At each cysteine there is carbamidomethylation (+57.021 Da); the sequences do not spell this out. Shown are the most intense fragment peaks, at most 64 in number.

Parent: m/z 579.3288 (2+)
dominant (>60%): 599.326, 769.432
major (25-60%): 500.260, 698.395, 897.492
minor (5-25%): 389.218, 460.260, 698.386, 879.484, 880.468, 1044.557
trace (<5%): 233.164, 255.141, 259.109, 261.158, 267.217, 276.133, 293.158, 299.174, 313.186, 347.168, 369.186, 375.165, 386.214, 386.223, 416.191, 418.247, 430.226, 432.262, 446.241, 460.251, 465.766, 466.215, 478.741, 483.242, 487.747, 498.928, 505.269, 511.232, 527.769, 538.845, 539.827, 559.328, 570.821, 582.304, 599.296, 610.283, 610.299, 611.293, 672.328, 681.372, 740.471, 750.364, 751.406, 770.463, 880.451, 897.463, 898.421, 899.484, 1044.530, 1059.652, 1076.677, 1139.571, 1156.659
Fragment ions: 386.21 y3 +NPR; 500.26 y4 +N; 599.33 y5 +V; 698.40 y6 +V; 769.43 y7 +A; 897.49 y8 +Q; 1044.56 y9 +F; 261.16 b2 +LF; 389.22 b3 +Q; 460.25 b4 +A; 559.33 b5 +V; 369.19 y3-NH3; 582.30 y5-NH3; 681.37 y6-NH3; 880.47 y8-NH3; 233.16 a2; 432.26 a4; 276.13 int FQ; 299.17 int QAV; 313.19 int VVN; 446.24 int FQAV
Sequence: LFQAVVNNPR
Conf.: 99%
Chemical formula: C52H84N16O14
Calculated mass: 1156.6353 Da
Order taken from the database: N8-R10

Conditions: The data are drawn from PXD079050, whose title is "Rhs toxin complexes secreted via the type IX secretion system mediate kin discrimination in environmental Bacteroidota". The biological source of the sample is Chryseobacterium nematophagum. Sample conditions: material: culture supernatant (secreted proteins); time: overnight culture; extract: TCA precipitation. For digestion, trypsin was used. Acquisition instrument: timsTOF HT.